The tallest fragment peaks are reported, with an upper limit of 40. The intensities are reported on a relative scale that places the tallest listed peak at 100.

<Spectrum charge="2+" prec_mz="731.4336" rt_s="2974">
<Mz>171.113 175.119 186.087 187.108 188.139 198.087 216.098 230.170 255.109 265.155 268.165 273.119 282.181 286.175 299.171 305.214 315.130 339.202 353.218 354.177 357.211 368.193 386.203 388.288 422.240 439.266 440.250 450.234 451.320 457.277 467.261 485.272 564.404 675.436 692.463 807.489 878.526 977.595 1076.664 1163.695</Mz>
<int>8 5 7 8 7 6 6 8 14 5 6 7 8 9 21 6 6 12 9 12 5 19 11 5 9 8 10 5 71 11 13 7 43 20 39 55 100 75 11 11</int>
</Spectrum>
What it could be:
1. LGQSVVADQLK(+304.21) (prob. 0.99)
Modifications: a TMTpro tag on K11; Molecular formula: C58[13C]7H113N15[15N]2O20; Precursor mass error: +0.2 ppm; Bond coverage: 9 of 10; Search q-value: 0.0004; Residues whose order the peaks leave open: L1-G2
Peak annotations: b2 171.113 | int(GQ) 186.087 | int(SV) 187.108 | int(QS-H2O) 198.087 | int(QS) 216.098 | int(GQS-H2O) 255.109 | int(SVV-H2O) 268.165 | int(GQS) 273.119 | int(SVV) 286.175 | b3 299.171 | intact tag 305.214 | int(ADQ) 315.130 | int(SVVA) 357.211 | b4-H2O 368.193 | b4 386.203 | y1 451.320 | a5 457.277 | b5-H2O 467.261 | b5 485.272 | y2 564.404 | y3-NH3 675.436 | y3 692.463 | y4 807.489 | y5 878.526 | y6 977.595 | y7 1076.664 | y8 1163.695

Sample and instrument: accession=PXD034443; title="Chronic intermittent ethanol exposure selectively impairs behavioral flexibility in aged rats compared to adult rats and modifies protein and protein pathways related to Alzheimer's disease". Source organism: Rattus norvegicus. Protease: trypsin. Spectrometer: Q Exactive HF.